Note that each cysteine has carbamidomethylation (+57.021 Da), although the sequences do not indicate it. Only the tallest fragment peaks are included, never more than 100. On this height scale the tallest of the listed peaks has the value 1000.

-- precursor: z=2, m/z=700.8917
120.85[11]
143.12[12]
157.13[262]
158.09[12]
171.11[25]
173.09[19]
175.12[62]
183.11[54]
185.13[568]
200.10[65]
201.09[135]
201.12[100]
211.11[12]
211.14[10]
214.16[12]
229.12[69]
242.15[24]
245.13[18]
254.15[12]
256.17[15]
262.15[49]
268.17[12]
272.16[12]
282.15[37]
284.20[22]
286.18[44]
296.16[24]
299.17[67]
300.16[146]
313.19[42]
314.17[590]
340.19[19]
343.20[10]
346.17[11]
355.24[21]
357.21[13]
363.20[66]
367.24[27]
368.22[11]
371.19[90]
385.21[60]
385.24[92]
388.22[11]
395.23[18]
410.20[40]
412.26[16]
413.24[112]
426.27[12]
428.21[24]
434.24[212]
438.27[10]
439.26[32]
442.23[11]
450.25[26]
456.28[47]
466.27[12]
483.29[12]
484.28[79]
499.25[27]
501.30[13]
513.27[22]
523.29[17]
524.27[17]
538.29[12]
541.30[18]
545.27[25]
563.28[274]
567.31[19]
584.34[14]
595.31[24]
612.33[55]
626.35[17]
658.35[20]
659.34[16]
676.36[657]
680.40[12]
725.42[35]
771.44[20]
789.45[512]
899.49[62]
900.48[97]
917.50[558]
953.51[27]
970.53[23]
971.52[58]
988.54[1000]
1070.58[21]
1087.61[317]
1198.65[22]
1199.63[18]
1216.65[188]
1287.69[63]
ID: LAEVAQILEATSR (high, 99%)
PTMs: none
Formula: C60H105N17O21
Share of listed intensity explained: 92%
Cleavages seen: 12 of 12
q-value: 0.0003
Annotated peaks:
- y9, 988.54
- y6, 676.36
- b3, 314.17
- b2, 185.13
- y8, 917.50
- y7, 789.45
- y10, 1087.61
- y5, 563.28
- a2, 157.13
- y4, 434.24
- y11, 1216.65
- internal-AEV, 300.16
- internal-AE, 201.09
- b4, 413.24
- internal-EV-CO, 201.12
- y8-NH3, 900.48
- a4, 385.24
- internal-AEVA, 371.19
- b5, 484.28
- internal-EV, 229.12
- internal-VAQ, 299.17
- y3, 363.20
- internal-AQ, 200.10
- y12, 1287.69
- y1, 175.12
- y8-H2O, 899.49
- y9-NH3, 971.52
- b6, 612.33
- y2, 262.15
- a5, 456.28
- a3, 286.18
- internal-AQI, 313.19
- internal-AEV-H2O, 282.15
- b7, 725.42
- y8-H2O++, 450.25
- internal-VA, 171.11
- y5-H2O, 545.27
- b3-H2O, 296.16
- internal-EVAQ, 428.21
- b6-NH3, 595.31
- internal-QI, 242.15
- y9-H2O, 970.53
- y11-H2O, 1198.65
- y10-NH3, 1070.58
- internal-QIL, 355.24
- y6-H2O, 658.35
- y7-H2O, 771.44
- internal-AT, 173.09
- y2-NH3, 245.13
- y7++, 395.23
- y11-NH3, 1199.63
- y6-NH3, 659.34
- internal-VAQI, 412.26
- a6, 584.34
- internal-AQIL, 426.27
- internal-QI-CO, 214.16
- b5-H2O, 466.27
- y1-NH3, 158.09
- internal-EV-H2O, 211.11
- internal-VA-CO, 143.12
- y3-NH3, 346.17

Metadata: Organism of origin: Dehalobacter restrictus. Proteins were subjected to digestion with trypsin. Acquired on Orbitrap Exploris 480 with HCD.